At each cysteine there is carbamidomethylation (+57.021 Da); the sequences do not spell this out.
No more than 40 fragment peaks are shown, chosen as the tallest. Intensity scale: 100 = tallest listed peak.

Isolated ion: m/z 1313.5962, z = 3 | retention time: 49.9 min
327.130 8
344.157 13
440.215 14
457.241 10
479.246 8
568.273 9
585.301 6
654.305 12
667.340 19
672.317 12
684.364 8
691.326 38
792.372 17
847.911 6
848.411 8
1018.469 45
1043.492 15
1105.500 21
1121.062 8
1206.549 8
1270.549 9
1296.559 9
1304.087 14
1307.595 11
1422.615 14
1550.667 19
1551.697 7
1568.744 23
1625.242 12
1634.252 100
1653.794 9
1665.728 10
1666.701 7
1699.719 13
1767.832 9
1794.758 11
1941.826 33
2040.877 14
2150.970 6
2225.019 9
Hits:
1) (+42.01)-TCDEGHGIFVRQSQIQVFEDGADTTSPETPDSSASK	90%
Calculated monoisotopic mass: 3937.7548 Da
Intensity explained: 49%
Bonds covered: 13 of 35
Protein: Dynactin subunit 1 (DCTN1, Q14203)
Organism: Homo sapiens
Neutral mass: 3937.767 Da
Order not fixed by the main ion series: T1-Q16, G21-A22, P27-E28, P30-D31, S32-K36
Ions assigned:
344.157  internal QSQ
457.241  internal QSQI
479.246  y5
654.305  y13++
691.326  y7
792.372  y8
1018.469  y10
1105.500  y11
1206.549  y12
1296.559  b11-H2O
1304.087  y25-H2O++
1307.595  y13
1422.615  y14
1550.667  y16
1665.728  y17
1794.758  y18
1941.826  y19
2040.877  y20

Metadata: Sample source (organism): Homo sapiens. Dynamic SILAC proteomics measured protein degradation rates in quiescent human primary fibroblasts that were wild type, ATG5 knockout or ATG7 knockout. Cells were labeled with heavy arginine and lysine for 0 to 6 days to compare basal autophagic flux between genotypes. Sample conditions: strain: HCA2-hTert; material: primary fibroblasts; genotype: wild type; treatment: heavy SILAC labeling (13C6 Arg, 13C6 Lys); time: 4 days of labeling; medium: SILAC MEM with 15% dialyzed FBS; setting: confluent quiescent culture; fraction: 2. MS/MS fragmentation: HCD.